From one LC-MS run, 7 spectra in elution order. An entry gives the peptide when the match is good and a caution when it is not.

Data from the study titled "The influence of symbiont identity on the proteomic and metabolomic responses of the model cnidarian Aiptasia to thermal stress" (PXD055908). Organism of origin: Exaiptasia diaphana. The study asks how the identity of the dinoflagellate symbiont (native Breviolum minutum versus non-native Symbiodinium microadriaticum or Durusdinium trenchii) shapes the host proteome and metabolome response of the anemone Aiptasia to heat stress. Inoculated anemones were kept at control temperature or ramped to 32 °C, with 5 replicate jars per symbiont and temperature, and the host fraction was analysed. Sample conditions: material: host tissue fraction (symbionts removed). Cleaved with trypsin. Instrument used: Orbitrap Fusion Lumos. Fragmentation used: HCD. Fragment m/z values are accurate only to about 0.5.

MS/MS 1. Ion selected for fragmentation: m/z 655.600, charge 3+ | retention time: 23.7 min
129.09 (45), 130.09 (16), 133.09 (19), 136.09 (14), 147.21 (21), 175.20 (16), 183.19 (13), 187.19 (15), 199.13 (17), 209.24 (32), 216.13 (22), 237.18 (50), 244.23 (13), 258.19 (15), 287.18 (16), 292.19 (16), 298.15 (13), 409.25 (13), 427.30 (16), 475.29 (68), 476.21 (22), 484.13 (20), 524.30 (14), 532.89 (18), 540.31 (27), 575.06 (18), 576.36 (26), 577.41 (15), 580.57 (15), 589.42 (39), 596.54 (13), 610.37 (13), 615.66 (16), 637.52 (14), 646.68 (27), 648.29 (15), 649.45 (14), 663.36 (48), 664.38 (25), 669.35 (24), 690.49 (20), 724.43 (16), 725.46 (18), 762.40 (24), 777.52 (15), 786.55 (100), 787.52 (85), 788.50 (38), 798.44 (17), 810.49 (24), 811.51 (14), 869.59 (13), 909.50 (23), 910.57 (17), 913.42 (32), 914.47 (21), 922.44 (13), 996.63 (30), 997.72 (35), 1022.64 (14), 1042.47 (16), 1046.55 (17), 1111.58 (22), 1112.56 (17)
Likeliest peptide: HC[Carbamidomethyl]EIEEDEC[Carbamidomethyl]VSTPC[Carbamidomethyl]AK selected as M+1
Est. probability: 0.99
Elemental formula: C77H122N22O32S3
Matched intensity: 34%
Cleavages seen: 12 of 15
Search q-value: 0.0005
Protein match: Sushi, von Willebrand factor type A, EGF and pentraxin domain-containing protein 1-like (A0A913XUU5)
Protein's organism: Exaiptasia diaphana
Residues whose order the peaks leave open: H1-C2, P13-A15
Labelled peaks:
* 475.29 = y4
* 663.36 = y6
* 129.09 = y1-H2O
* 913.42 = b7
* 540.31 = b4
* 576.36 = y5
* 664.38 = y6 isotope
* 669.35 = b5
* 762.40 = y7
* 909.50 = b15^2
* 476.21 = y4 isotope
* 914.47 = b7 isotope
* 147.21 = y1
* 798.44 = b6
* 1042.47 = b8
* 427.30 = b3
* 648.29 = y11^2
* 409.25 = b3-H2O
* 922.44 = y8
* 298.15 = b2

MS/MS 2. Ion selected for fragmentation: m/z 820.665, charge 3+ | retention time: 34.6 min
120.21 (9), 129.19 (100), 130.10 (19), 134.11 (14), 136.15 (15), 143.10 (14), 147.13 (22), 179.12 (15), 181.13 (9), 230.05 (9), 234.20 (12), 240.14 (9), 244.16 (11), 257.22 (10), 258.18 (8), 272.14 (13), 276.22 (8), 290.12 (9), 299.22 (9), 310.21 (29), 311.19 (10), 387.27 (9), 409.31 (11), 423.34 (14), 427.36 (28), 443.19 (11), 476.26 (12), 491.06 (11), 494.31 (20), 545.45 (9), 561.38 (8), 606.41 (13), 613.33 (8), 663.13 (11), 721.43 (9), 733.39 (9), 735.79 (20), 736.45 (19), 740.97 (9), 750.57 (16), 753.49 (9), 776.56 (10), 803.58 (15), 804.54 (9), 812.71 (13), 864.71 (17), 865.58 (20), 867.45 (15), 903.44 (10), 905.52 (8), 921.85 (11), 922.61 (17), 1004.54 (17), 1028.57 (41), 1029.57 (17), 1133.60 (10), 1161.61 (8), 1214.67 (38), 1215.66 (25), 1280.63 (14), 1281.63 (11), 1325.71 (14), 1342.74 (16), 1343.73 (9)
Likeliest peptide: C[Carbamidomethyl]Q[Deamidated]DNVDSC[Carbamidomethyl]TVFEHNNYGGQSK
Est. probability: 0.85
Other contenders: C[Carbamidomethyl]QDN[Deamidated]VDSC[Carbamidomethyl]TVFEHNNYGGQSK [0.15]
The fragments leave the site open.
Elemental formula: C99H146N30O40S2
Matched intensity: 38%
Cleavages seen: 13 of 20
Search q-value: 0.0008
Protein match: Beta/gamma crystallin 'Greek key' domain-containing protein (A0A913X303)
Protein's organism: Exaiptasia diaphana
Residues whose order the peaks leave open: C1-Q2, N4-V5, S7-C8, T9-V10, N15-Y16, G17-Q19
Labelled peaks under the best match:
* 129.19 = y1-H2O
* 1028.57 = y18^2
* 147.13 = y1
* 736.45 = y7-NH3
* 1004.54 = y9
* 864.71 = y15^2
* 867.45 = y8
* 136.15 = imm Y
* 1280.63 = y11
* 272.14 = b2-H2O
* 234.20 = y2
* 476.26 = y5
* 921.85 = y16^2
* 1281.63 = y11 isotope
* 1133.60 = y10
* 290.12 = b2
* 733.39 = b6
* 120.21 = imm F
* 740.97 = y13^2
* 753.49 = y7

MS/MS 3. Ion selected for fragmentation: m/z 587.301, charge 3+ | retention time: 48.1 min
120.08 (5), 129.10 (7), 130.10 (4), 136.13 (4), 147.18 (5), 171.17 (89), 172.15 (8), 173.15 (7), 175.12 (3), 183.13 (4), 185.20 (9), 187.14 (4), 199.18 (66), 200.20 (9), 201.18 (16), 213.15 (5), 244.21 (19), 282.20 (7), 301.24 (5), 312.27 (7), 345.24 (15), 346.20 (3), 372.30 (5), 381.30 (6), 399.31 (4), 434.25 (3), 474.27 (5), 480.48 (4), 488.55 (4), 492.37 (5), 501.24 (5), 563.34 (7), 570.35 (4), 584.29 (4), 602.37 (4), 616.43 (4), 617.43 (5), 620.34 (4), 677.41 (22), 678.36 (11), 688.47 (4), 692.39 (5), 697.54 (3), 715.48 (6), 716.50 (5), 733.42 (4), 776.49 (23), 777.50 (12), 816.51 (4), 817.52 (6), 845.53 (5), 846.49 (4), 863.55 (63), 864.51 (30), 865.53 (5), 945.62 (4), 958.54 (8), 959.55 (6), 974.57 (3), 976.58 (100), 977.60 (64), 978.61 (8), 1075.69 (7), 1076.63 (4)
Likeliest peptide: KDNKDADIVASQETPK selected as M+1
Est. probability: 0.25
Other contenders: QDYVNLYVDYLLNK [0.15]
Different peptides fit this precursor.
Labelled peaks under the best match:
* 244.21 = y2 or b2
* 345.24 = y3
* 129.10 = y1-H2O
* 147.18 = y1
* 474.27 = y4
* 602.37 = y5

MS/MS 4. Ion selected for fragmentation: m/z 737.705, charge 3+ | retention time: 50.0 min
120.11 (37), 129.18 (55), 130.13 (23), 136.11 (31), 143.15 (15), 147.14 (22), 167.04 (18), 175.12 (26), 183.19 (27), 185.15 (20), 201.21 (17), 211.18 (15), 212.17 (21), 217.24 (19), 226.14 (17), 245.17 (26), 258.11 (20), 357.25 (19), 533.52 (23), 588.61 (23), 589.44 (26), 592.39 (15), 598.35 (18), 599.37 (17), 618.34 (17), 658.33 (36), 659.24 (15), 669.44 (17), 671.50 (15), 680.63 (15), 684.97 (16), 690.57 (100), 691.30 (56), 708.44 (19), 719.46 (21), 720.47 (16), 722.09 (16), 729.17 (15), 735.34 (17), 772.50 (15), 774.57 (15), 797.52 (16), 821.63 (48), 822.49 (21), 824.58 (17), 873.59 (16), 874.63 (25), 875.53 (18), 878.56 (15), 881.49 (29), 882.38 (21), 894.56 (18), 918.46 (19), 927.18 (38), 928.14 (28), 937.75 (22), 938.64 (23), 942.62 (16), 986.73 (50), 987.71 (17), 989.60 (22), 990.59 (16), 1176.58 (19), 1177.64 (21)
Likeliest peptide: AAPPLDGFSATH[Carbamidomethyl]DGTVVTLER
Est. probability: 0.70
Labelled peaks:
* 690.57 = y19^3
* 986.73 = y18^2
* 120.11 = imm F
* 658.33 = y18^3
* 881.49 = y16^2
* 175.12 = y1
* 874.63 = y8
* 989.60 = y9
* 212.17 = a3
* 669.44 = b13^2 or y12-H2O^2
* 722.09 = y13^2
* 990.59 = y9 isotope
* 143.15 = b2
* 592.39 = y10^2

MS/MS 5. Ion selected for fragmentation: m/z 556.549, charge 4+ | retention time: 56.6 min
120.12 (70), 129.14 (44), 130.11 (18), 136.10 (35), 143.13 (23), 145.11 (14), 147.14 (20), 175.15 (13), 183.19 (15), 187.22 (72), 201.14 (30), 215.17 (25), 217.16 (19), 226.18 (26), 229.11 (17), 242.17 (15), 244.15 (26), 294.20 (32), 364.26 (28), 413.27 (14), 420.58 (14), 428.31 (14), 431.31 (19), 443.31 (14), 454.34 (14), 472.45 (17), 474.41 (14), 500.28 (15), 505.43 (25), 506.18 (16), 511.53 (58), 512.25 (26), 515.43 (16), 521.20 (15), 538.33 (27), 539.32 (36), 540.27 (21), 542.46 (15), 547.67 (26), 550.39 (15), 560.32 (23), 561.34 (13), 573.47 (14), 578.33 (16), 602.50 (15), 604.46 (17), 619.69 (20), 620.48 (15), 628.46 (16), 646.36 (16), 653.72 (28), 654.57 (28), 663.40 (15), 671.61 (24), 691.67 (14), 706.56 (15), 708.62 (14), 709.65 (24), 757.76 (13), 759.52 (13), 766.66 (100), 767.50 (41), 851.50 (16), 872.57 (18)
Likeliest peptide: TITDFLPQVENIGEKKDFK selected as M+1
Est. probability: 0.99
Elemental formula: C101H160N24O32
Matched intensity: 35%
Cleavages seen: 8 of 18
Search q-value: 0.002
Residues whose order the peaks leave open: T1-I2, T3-D4, P7-V9, E10-I12, G13-D17
Labelled peaks:
* 766.66 = y13^2
* 187.22 = a2
* 120.12 = imm F
* 511.53 = y13^3
* 129.14 = y1-H2O
* 294.20 = y2
* 215.17 = b2
* 560.32 = b5-H2O
* 147.14 = y1
* 431.31 = b4
* 604.46 = y10^2
* 851.50 = y7
* 578.33 = b5
* 413.27 = b4-H2O

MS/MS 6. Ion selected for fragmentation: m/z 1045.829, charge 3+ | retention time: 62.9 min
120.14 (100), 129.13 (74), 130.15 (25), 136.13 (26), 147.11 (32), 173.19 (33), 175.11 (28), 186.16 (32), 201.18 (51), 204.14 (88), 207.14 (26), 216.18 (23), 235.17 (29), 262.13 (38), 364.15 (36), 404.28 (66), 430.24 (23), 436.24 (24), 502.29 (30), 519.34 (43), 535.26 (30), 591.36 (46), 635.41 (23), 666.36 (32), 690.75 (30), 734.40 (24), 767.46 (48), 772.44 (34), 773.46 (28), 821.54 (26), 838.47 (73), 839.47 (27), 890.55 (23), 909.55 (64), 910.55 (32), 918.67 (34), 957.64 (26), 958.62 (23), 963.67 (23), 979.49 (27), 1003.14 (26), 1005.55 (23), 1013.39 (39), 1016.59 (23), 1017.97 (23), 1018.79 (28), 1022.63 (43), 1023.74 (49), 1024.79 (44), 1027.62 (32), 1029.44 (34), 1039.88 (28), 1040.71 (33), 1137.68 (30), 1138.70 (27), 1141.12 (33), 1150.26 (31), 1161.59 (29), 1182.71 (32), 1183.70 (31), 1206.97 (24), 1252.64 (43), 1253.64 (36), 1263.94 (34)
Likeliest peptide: EAFNM[Oxidation]IDQNRDGFISKDDLAATFDSLGK selected as M+1
Est. probability: 0.99
Elemental formula: C135H208N36O48S
Matched intensity: 50%
Cleavages seen: 15 of 27
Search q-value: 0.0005
Protein match: EF-hand domain-containing protein (A0A913WPM8)
Protein's organism: Exaiptasia diaphana
Residues whose order the peaks leave open: E1-A2, F3-M5, D7-I14, S15-K16, S25-L26
Labelled peaks:
* 120.14 = imm F
* 204.14 = y2
* 129.13 = y1-H2O
* 838.47 = y8
* 404.28 = y4
* 909.55 = y9
* 201.18 = b2
* 767.46 = y7
* 519.34 = y5
* 1252.64 = y12
* 1022.63 = y10
* 1253.64 = y12 isotope
* 1263.94 = y23^2
* 173.19 = a2
* 666.36 = y6
* 910.55 = y9 isotope
* 147.11 = y1
* 186.16 = y2-H2O
* 1137.68 = y11
* 1039.88 = prec-H2O^3
* 839.47 = y8 isotope
* 1138.70 = y11 isotope
* 821.54 = y8-NH3
* 734.40 = y14^2
* 1206.97 = y22^2
* 1005.55 = y10-NH3

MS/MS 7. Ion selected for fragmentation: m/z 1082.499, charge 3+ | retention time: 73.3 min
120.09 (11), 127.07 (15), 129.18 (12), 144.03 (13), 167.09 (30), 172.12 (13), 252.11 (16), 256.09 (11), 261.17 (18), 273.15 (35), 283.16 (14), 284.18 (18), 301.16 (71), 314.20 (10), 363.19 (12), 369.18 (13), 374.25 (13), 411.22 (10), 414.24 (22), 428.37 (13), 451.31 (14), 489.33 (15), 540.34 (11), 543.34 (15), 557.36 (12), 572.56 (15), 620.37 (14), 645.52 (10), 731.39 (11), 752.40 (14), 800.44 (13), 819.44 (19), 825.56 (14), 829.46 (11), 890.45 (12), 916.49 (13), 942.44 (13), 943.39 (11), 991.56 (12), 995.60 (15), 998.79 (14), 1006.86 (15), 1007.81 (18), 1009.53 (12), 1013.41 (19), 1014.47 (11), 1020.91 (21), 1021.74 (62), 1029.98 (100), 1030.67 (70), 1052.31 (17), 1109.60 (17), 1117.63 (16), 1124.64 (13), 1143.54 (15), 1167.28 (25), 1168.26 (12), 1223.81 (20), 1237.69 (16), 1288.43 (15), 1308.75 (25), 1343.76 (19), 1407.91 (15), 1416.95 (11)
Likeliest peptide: [Carbamidomethyl]-NELEQELDDLNDRLDEAGGATAAQMDLNK
Est. probability: 0.85
Elemental formula: C131H213N39O55S
Matched intensity: 38%
Cleavages seen: 17 of 28
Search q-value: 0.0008
Residues whose order the peaks leave open: N11-A20, A23-Q24, N28-K29
Labelled peaks:
* 301.16 = b2
* 273.15 = a2
* 1167.28 = y22^2
* 414.24 = b3
* 1223.81 = y23^2
* 819.44 = y7
* 261.17 = y2
* 1109.60 = y21^2
* 1052.31 = y20^2
* 1143.54 = b9
* 543.34 = b4
* 1288.43 = y24^2
* 995.60 = y19^2
* 489.33 = y4
* 620.37 = y5
* 283.16 = b2-H2O
* 800.44 = b6
* 374.25 = y3
* 144.03 = a1
* 172.12 = b1
* 129.18 = y1-H2O
* 991.56 = y9
* 890.45 = y8
* 731.39 = y6-NH3
* 1416.95 = y26^2